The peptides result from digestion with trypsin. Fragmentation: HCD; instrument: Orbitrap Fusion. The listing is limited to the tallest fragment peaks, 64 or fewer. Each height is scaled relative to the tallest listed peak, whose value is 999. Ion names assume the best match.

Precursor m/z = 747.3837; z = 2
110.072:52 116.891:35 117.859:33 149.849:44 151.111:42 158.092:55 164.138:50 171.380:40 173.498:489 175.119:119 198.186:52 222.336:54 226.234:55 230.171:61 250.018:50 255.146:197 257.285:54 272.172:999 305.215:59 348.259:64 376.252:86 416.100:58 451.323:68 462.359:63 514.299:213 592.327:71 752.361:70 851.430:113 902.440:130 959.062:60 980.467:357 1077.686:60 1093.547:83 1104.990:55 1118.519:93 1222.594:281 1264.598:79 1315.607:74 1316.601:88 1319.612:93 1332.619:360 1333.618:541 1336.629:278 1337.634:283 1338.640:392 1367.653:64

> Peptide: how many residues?
Number of residues: 10.

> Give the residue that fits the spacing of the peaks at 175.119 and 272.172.
Taking the difference yields 97.053, in agreement with proline (P), residue mass 97.053.

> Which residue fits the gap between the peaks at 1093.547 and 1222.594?
The residue mass of glutamate (E) is 129.043, which matches the gap of 129.047.

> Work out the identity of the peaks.
158.092 is y_1-NH3, 175.119 is y_1, 255.146 is y_2-NH3, 272.172 is y_2, 305.215 is intact tag, 348.259 is a_1, 376.252 is b_1, 514.299 is y_4, 592.327 is b_3, 752.361 is b_4, 851.430 is b_5, 902.440 is y_7, 980.467 is b_6, 1093.547 is b_7, 1118.519 is y_9, 1222.594 is b_8

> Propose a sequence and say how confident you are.
(+304.21)-ASEC(+57.02)VEIEPR [0.99]

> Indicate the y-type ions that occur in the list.
y1, y2, y4, y7 and y9.

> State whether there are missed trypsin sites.
No.

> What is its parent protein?
E3 ubiquitin-protein ligase RAD18 (Rad18, Q9QXK2), residues 494 to 503.